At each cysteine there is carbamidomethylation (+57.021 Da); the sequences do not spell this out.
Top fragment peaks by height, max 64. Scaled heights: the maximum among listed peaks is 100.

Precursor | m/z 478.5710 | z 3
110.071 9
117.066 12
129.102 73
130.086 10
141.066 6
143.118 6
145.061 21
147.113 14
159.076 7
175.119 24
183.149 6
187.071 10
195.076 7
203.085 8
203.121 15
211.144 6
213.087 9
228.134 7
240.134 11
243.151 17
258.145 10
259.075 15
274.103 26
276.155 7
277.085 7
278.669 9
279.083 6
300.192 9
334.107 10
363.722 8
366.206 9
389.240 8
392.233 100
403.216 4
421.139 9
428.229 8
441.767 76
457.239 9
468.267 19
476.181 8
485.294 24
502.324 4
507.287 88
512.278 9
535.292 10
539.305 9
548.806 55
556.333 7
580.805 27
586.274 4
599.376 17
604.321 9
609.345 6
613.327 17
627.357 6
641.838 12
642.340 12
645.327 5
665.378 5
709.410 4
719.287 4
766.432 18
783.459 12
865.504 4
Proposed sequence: SGEM[+15.9949]MVGGLAPGRR (near certain)
Molecular formula: C57H100N20O19S2; Precursor error: -0.2 ppm; Bonds covered: 9 of 13; From protein: Glial fibrillary acidic protein (GFAP, P14136)
Fragment matches: {"117.066": "a2", "145.061": "b2", "159.076": "internal GE-CO", "175.119": "y1", "187.071": "internal GE", "228.134": "internal GGL", "243.151": "y4++", "259.075": "internal EM[+15.9949]-H2O", "274.103": "b3", "277.085": "internal EM[+15.9949]", "278.669": "y5++", "279.083": "internal M[+15.9949]M", "334.107": "internal GEM[+15.9949]", "363.722": "y7++", "392.233": "y8++", "421.139": "b4", "441.767": "y9++", "457.239": "prec-CH4SO+++", "468.267": "y4-NH3", "485.294": "y4", "507.287": "y10++", "539.305": "y5-NH3", "548.806": "y11-CH4SO++", "556.333": "y5", "580.805": "y11++", "613.327": "y12-CH4SO++", "645.327": "y12++", "709.410": "y7-NH3", "766.432": "y8-NH3", "783.459": "y8", "865.504": "y9-NH3"}

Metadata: organism=Homo sapiens. Sample conditions: clinical group: histologically normal; time: adult; material: spinal cord; extract: basic reversed-phase peptide fractionation; method: basic reversed-phase fractionation, LTQ Orbitrap Elite; fraction: 03. Tandem mass spectra were obtained by HCD.